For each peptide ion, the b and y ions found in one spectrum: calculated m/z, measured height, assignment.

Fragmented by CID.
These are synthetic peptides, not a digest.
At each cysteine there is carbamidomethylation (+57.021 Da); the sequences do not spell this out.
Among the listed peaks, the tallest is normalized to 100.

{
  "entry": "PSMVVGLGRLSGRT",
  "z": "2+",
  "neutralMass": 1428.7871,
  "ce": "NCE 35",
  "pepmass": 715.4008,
  "peakList": [[276.17, 1, "y(2)"], [316.13, 15, "b(3)"], [333.19, 3, "y(3)"], [373.72, 1, "y(7)^2"], [415.20, 22, "b(4)"], [420.22, 5, "y(4)"], [430.26, 2, "y(8)^2"], [449.25, 2, "b(9)^2"], [458.77, 4, "y(9)^2"], [505.79, 6, "b(10)^2"], [508.30, 5, "y(10)^2"], [514.27, 10, "b(5)"], [533.30, 13, "y(5)"], [549.31, 11, "b(11)^2"], [557.84, 5, "y(11)^2"], [571.29, 4, "b(6)"], [577.82, 5, "b(12)^2"], [623.36, 12, "y(12)^2"], [655.87, 100, "b(13)^2"], [666.87, 19, "y(13)^2"], [684.37, 87, "b(7)"], [689.41, 8, "y(6)"], [741.40, 2, "b(8)"], [746.43, 3, "y(7)"], [859.51, 1, "y(8)"], [897.50, 16, "b(9)"], [916.53, 5, "y(9)"], [1010.58, 14, "b(10)"], [1015.60, 4, "y(10)"], [1097.61, 18, "b(11)"], [1114.67, 3, "y(11)"], [1154.64, 5, "b(12)"], [1245.71, 1, "y(12)"], [1310.74, 1, "b(13)"], [1332.74, 1, "y(13)"]]
}

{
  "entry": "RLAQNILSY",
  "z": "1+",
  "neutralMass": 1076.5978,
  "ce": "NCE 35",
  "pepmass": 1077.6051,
  "peakList": [[341.23, 10, "b(3)"], [382.20, 3, "y(3)"], [469.29, 27, "b(4)"], [495.28, 9, "y(4)"], [583.33, 47, "b(5)"], [609.32, 6, "y(5)"], [696.42, 28, "b(6)"], [737.38, 1, "y(6)"], [808.42, 4, "y(7)"], [809.50, 48, "b(7)"], [896.53, 100, "b(8)"], [921.50, 4, "y(8)"]]
}

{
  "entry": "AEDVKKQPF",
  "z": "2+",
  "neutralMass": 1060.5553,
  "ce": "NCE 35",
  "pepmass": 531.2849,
  "peakList": [[166.09, 3, "y(1)"], [201.09, 12, "b(2)"], [263.14, 74, "y(2)"], [272.14, 1, "b(5)^2"], [316.11, 30, "b(3)"], [324.20, 3, "y(5)^2"], [336.19, 1, "b(6)^2"], [373.73, 29, "y(6)^2"], [391.20, 6, "y(3)"], [400.22, 2, "b(7)^2"], [415.18, 9, "b(4)"], [431.25, 100, "y(7)^2"], [448.75, 11, "b(8)^2"], [495.77, 13, "y(8)^2"], [519.29, 14, "y(4)"], [543.28, 2, "b(5)"], [647.39, 29, "y(5)"], [671.37, 15, "b(6)"], [746.46, 16, "y(6)"], [799.43, 58, "b(7)"], [861.48, 19, "y(7)"], [896.48, 1, "b(8)"], [990.53, 1, "y(8)"]]
}

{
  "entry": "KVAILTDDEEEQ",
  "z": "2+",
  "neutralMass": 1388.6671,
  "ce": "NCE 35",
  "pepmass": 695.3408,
  "peakList": [[228.17, 2, "b(2)"], [276.12, 8, "y(2)"], [299.21, 8, "b(3)"], [313.72, 1, "b(6)^2"], [371.23, 1, "b(7)^2"], [405.16, 3, "y(3)"], [412.29, 45, "b(4)"], [525.38, 60, "b(5)"], [534.20, 3, "y(4)"], [557.78, 3, "b(10)^2"], [622.31, 18, "b(11)^2"], [626.42, 33, "b(6)"], [649.23, 8, "y(5)"], [741.45, 16, "b(7)"], [764.26, 21, "y(6)"], [856.48, 8, "b(8)"], [865.31, 60, "y(7)"], [978.39, 79, "y(8)"], [985.52, 18, "b(9)"], [1091.47, 21, "y(9)"], [1114.56, 48, "b(10)"], [1162.51, 9, "y(10)"], [1243.61, 100, "b(11)"], [1261.58, 1, "y(11)"]]
}

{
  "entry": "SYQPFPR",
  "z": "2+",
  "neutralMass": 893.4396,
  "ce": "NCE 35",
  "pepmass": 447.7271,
  "peakList": [[175.12, 1, "y(1)"], [251.10, 15, "b(2)"], [272.17, 7, "y(2)"], [322.68, 28, "y(5)^2"], [379.16, 31, "b(3)"], [404.21, 1, "y(6)^2"], [419.24, 3, "y(3)"], [476.21, 1, "b(4)"], [516.29, 100, "y(4)"], [623.28, 2, "b(5)"], [644.35, 28, "y(5)"], [720.34, 1, "b(6)"]]
}

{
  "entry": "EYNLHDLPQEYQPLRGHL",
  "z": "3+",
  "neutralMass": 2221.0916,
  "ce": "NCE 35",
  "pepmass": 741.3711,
  "peakList": [[269.16, 1, "y(2)"], [293.11, 2, "b(2)"], [298.19, 1, "y(5)^2"], [326.18, 2, "y(3)"], [329.15, 1, "b(5)^2"], [346.71, 8, "y(6)^2"], [407.16, 4, "b(3)"], [410.74, 1, "y(7)^2"], [443.21, 1, "b(7)^2"], [482.28, 5, "y(4)"], [492.27, 8, "y(8)^2"], [520.24, 2, "b(4)"], [555.76, 3, "b(9)^2"], [556.80, 5, "y(9)^2"], [595.37, 5, "y(5)"], [620.29, 13, "b(10)^2"], [620.83, 13, "y(10)^2"], [657.30, 6, "b(5)"], [669.35, 28, "y(11)^2"], [692.42, 100, "y(6)"], [701.82, 11, "b(11)^2"], [725.89, 18, "y(12)^2"], [765.85, 6, "b(12)^2"], [772.33, 5, "b(6)"], [783.41, 21, "y(13)^2"], [814.37, 1, "b(13)^2"], [820.48, 17, "y(7)"], [851.94, 45, "y(14)^2"], [885.41, 20, "b(7)"], [908.48, 8, "y(15)^2"], [948.97, 5, "b(15)^2"], [965.50, 9, "y(16)^2"], [977.48, 7, "b(16)^2"], [982.46, 6, "b(8)"], [983.54, 10, "y(8)"], [1046.01, 9, "b(17)^2"], [1047.03, 6, "y(17)^2"], [1110.52, 4, "b(9)"], [1112.58, 5, "y(9)"], [1239.56, 9, "b(10)"], [1240.64, 7, "y(10)"], [1337.70, 2, "y(11)"], [1402.63, 3, "b(11)"], [1450.78, 1, "y(12)"], [1530.69, 2, "b(12)"], [1565.81, 1, "y(13)"]]
}

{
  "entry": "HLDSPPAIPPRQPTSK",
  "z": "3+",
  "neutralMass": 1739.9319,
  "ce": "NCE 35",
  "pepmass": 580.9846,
  "peakList": [[168.10, 1, "y(3)^2"], [227.11, 1, "b(4)^2"], [234.14, 3, "y(2)"], [251.15, 18, "b(2)"], [275.63, 4, "b(5)^2"], [324.16, 7, "b(6)^2"], [335.19, 1, "y(3)"], [359.68, 4, "b(7)^2"], [366.18, 4, "b(3)"], [407.23, 3, "y(7)^2"], [416.22, 3, "b(8)^2"], [432.25, 3, "y(4)"], [453.21, 6, "b(4)"], [455.76, 44, "y(8)^2"], [464.75, 3, "b(9)^2"], [547.82, 4, "y(10)^2"], [550.26, 11, "b(5)"], [591.32, 1, "b(11)^2"], [596.35, 1, "y(11)^2"], [644.87, 15, "y(12)^2"], [647.31, 3, "b(6)"], [655.35, 3, "b(12)^2"], [688.39, 31, "y(13)^2"], [703.88, 3, "b(13)^2"], [716.40, 6, "y(6)"], [718.35, 23, "b(7)"], [745.90, 100, "y(14)^2"], [754.40, 6, "b(14)^2"], [797.92, 7, "b(15)^2"], [802.44, 32, "y(15)^2"], [813.46, 12, "y(7)"], [831.44, 18, "b(8)"], [910.51, 40, "y(8)"], [928.49, 1, "b(9)"], [1023.59, 1, "y(9)"], [1025.54, 1, "b(10)"], [1094.63, 1, "y(10)"], [1191.68, 1, "y(11)"], [1288.74, 1, "y(12)"]]
}

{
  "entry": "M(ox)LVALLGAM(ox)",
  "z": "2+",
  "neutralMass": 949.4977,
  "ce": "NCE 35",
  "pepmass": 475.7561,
  "peakList": [[166.05, 36, "y(1)"], [237.09, 8, "y(2)"], [261.13, 17, "b(2)"], [294.11, 64, "y(3)"], [360.20, 10, "b(3)"], [407.20, 60, "y(4)"], [431.23, 39, "b(4)"], [520.28, 6, "y(5)"], [544.32, 55, "b(5)"], [591.32, 11, "y(6)"], [657.40, 100, "b(6)"], [690.39, 9, "y(7)"], [714.42, 7, "b(7)"], [785.46, 34, "b(8)"], [803.47, 10, "y(8)"]]
}